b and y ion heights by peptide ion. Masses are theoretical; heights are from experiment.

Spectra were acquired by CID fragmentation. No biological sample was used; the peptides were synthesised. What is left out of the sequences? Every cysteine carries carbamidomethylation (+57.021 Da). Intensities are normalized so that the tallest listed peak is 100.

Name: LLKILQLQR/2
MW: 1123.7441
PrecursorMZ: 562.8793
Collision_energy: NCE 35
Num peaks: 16
175.119 2 y1
227.175 5 b2
303.178 6 y2
355.270 10 b3
416.262 10 y3
449.795 100 y7 2+
468.354 33 b4
506.337 14 y8 2+
544.320 27 y4
581.438 9 b5
657.404 64 y5
709.497 7 b6
770.488 62 y6
822.581 5 b7
898.583 18 y7
950.640 5 b8

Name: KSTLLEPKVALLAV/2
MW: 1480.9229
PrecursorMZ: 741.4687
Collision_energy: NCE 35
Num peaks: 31
357.250 2 y7 2+
415.292 3 y4
430.266 3 b4
449.274 1 b8 2+
470.297 2 y9 2+
486.329 2 y5
498.808 3 b9 2+
526.839 6 y10 2+
534.327 4 b10 2+
543.350 26 b5
583.381 4 y11 2+
585.397 5 y6
590.869 12 b11 2+
633.905 12 y12 2+
647.411 48 b12 2+
672.393 66 b6
677.421 18 y13 2+
682.929 100 b13 2+
713.492 69 y7
769.445 3 b7
810.545 19 y8
897.540 5 b8
939.587 9 y9
996.609 7 b9
1052.671 5 y10
1067.646 9 b10
1165.755 5 y11
1180.730 8 b11
1266.803 3 y12
1293.814 4 b12
1353.835 4 y13

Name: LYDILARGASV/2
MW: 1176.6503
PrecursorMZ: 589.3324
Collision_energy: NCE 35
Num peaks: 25
205.118 48 y2
245.143 3 y5 2+
276.155 2 y3
277.155 19 b2
333.177 9 y4
392.182 37 b3
423.248 2 b7 2+
451.259 1 y9 2+
451.758 3 b8 2+
487.277 38 b9 2+
489.278 39 y5
505.266 28 b4
530.793 91 b10 2+
532.790 22 y10 2+
560.315 94 y6
618.350 28 b5
673.399 62 y7
689.387 15 b6
786.483 18 y8
845.488 35 b7
901.510 62 y9
902.509 22 b8
973.547 100 b9
1060.579 8 b10
1064.573 2 y10

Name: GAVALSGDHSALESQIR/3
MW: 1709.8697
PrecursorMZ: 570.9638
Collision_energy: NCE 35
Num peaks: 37
175.119 5 y1
228.134 18 b3
288.203 26 y2
299.171 22 b4
316.672 4 y5 2+
373.214 34 y6 2+
404.701 2 b9 2+
412.255 34 b5
416.262 12 y3
448.217 2 b10 2+
452.248 1 y8 2+
483.736 26 b11 2+
499.287 29 b6
503.294 54 y4
520.778 2 y9 2+
540.278 45 b12 2+
556.309 5 b7
578.291 6 y10 2+
604.799 47 b13 2+
606.802 64 y11 2+
632.336 59 y5
648.315 25 b14 2+
650.318 99 y12 2+
671.336 2 b8
706.860 82 y13 2+
712.344 66 b15 2+
742.379 100 y14 2+
745.420 35 y6
768.886 47 b16 2+
791.913 36 y15 2+
808.395 2 b9
816.457 2 y7
895.427 2 b10
903.489 1 y8
966.464 36 b11
1079.548 7 b12
1208.591 1 b13

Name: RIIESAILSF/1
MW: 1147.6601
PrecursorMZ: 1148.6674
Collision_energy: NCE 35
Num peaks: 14
366.202 8 y3
383.277 9 b3
479.286 1 y4
512.319 77 b4
550.324 1 y5
599.351 13 b5
637.356 3 y6
670.388 25 b6
766.398 78 y7
783.472 34 b7
879.482 47 y8
896.556 51 b8
983.588 100 b9
992.566 2 y9

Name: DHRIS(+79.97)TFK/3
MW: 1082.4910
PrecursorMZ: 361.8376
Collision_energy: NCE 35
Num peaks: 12
147.113 37 y1
205.101 25 b3 2+
253.093 87 b2
261.643 50 b4 2+
294.181 37 y2
338.159 25 y5 2+
345.142 25 b5 2+
395.229 37 y3
409.194 25 b3
416.210 100 y6 2+
469.200 50 b7 2+
484.739 37 y7 2+

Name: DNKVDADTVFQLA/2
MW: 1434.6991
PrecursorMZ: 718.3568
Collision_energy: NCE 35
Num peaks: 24
331.198 4 y3
358.172 4 b3
457.241 10 b4
478.266 17 y4
479.727 4 b9 2+
553.262 4 b10 2+
572.267 13 b5
577.334 6 y5
603.822 5 y11 2+
617.291 13 b11 2+
643.305 24 b6
660.843 18 y12 2+
673.833 100 b12 2+
678.382 12 y6
758.332 17 b7
793.409 8 y7
859.379 8 b8
864.446 6 y8
958.448 36 b9
979.473 8 y9
1078.542 4 y10
1105.516 14 b10
1206.636 2 y11
1233.575 17 b11

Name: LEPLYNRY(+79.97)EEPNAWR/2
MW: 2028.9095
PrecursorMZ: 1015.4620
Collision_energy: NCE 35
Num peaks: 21
361.198 1 y2
432.235 3 y3
546.278 1 y4
643.331 33 y5
707.799 2 y10 2+
772.374 13 y6
789.330 6 y11 2+
845.872 14 y12 2+
886.478 5 b7
894.399 100 y13 2+
901.416 4 y7
928.406 2 b14 2+
958.920 3 y14 2+
1129.508 3 b8
1144.446 3 y8
1258.550 9 b9
1387.593 24 b10
1414.590 1 y10
1598.689 2 b12
1669.726 1 b13
1855.805 4 b14

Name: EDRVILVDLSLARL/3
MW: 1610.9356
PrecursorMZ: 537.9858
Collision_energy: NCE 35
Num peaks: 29
201.093 4 b3 2+
245.077 4 b2
288.203 7 y2
336.724 2 y6 2+
359.240 33 y3
363.711 2 b6 2+
394.237 4 y7 2+
401.178 6 b3
413.245 11 b7 2+
443.771 6 y8 2+
470.759 31 b8 2+
472.324 69 y4
500.246 15 b4
527.301 19 b9 2+
556.856 6 y10 2+
559.356 30 y5
570.817 22 b10 2+
606.390 6 y11 2+
613.330 9 b5
627.359 22 b11 2+
662.877 19 b12 2+
672.440 7 y6
684.440 11 y12 2+
726.414 7 b6
740.928 100 b13 2+
741.954 26 y13 2+
787.467 7 y7
825.483 6 b7
940.510 7 b8

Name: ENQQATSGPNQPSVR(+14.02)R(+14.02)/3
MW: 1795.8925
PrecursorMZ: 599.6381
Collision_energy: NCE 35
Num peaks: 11
321.706 9 y5 2+
372.151 1 b3
491.283 11 y8 2+
500.210 2 b4
519.794 33 y9 2+
563.310 52 y10 2+
571.247 3 b5
613.834 100 y11 2+
649.352 84 y12 2+
713.381 24 y13 2+
777.411 12 y14 2+

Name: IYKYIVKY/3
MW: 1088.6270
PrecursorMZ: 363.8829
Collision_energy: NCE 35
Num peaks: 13
182.081 12 y1
277.155 6 b2
284.660 1 b4 2+
310.176 3 y2
341.202 2 b5 2+
343.200 2 y5 2+
407.247 19 y6 2+
409.245 13 y3
454.784 1 b7 2+
488.779 100 y7 2+
522.329 2 y4
568.313 1 b4
685.392 4 y5

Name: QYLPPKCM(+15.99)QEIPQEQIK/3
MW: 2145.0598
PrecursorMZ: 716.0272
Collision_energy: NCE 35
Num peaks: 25
292.129 4 b2
323.182 2 y5 2+
371.708 8 y6 2+
388.255 9 y3
405.213 11 b3
428.250 1 y7 2+
444.226 11 b7 2+
502.266 2 b4
517.298 1 y4
556.801 2 y9 2+
581.773 67 b9 2+
630.319 2 y10 2+
645.357 3 y5
646.294 4 b10 2+
702.836 9 b11 2+
710.334 15 y11 2+
742.409 49 y6
822.908 8 y13 2+
855.493 8 y7
871.434 100 y14 2+
887.444 3 b7
927.976 29 y15 2+
984.536 3 y8
1000.484 16 b16 2+
1009.508 1 y16 2+